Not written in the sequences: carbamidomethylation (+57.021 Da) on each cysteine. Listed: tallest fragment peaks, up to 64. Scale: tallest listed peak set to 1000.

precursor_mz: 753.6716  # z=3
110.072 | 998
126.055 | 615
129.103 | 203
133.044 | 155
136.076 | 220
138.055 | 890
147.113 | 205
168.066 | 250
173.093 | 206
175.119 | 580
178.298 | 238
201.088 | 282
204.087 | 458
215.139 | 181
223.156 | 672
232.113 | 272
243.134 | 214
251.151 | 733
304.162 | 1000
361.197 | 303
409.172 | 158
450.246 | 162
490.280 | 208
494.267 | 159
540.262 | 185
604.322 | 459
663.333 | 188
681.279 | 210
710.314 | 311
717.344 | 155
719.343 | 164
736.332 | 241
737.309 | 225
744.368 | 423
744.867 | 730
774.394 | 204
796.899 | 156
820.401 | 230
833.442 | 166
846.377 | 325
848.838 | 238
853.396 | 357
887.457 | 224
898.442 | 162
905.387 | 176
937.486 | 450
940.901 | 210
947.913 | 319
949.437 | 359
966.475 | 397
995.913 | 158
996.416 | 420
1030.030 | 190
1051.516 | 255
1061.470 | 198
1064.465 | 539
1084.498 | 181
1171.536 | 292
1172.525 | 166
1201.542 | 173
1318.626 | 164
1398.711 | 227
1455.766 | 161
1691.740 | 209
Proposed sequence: HLQALGYDCHDETDNPAFR
Probability correct: 0.99
Theoretical neutral mass: 2257.9811 Da
Intensity explained: 39%
Bond coverage: 14 of 18
Peptide ends: one end was not made by the enzyme
Peak identities:
110.072 | 998 Imm-H
126.055 | 615 ?
129.103 | 203 ?
133.044 | 155 Imm-C(cam)
136.076 | 220 Imm-Y
138.055 | 890 ?
147.113 | 205 ?
168.066 | 250 ?
173.093 | 206 ?
175.119 | 580 y1
178.298 | 238 ?
201.088 | 282 ?
204.087 | 458 ?
215.139 | 181 ?
223.156 | 672 a2
232.113 | 272 ?
243.134 | 214 ?
251.151 | 733 b2
304.162 | 1000 ?
361.197 | 303 b3-H2O
409.172 | 158 ?
450.246 | 162 b4
490.280 | 208 y4
494.267 | 159 ?
540.262 | 185 ?
604.322 | 459 y5
663.333 | 188 ?
681.279 | 210 y11^2
710.314 | 311 ?
717.344 | 155 ?
719.343 | 164 y6
736.332 | 241 ?
737.309 | 225 ?
744.368 | 423 ?
744.867 | 730 ?
774.394 | 204 ?
796.899 | 156 ?
820.401 | 230 y7
833.442 | 166 ?
846.377 | 325 ?
848.838 | 238 y14^2
853.396 | 357 ?
887.457 | 224 ?
898.442 | 162 b8
905.387 | 176 y15^2
937.486 | 450 ?
940.901 | 210 y16^2
947.913 | 319 ?
949.437 | 359 y8
966.475 | 397 ?
995.913 | 158 y17-H2O^2
996.416 | 420 y17-NH3^2
1030.030 | 190 ?
1051.516 | 255 ?
1061.470 | 198 y18^2
1064.465 | 539 y9
1084.498 | 181 ?
1171.536 | 292 ?
1172.525 | 166 ?
1201.542 | 173 y10
1318.626 | 164 ?
1398.711 | 227 ?
1455.766 | 161 ?
1691.740 | 209 ?

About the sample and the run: The digesting enzyme was trypsin. Instrument used: Orbitrap Fusion Lumos. Fragmentation used: HCD.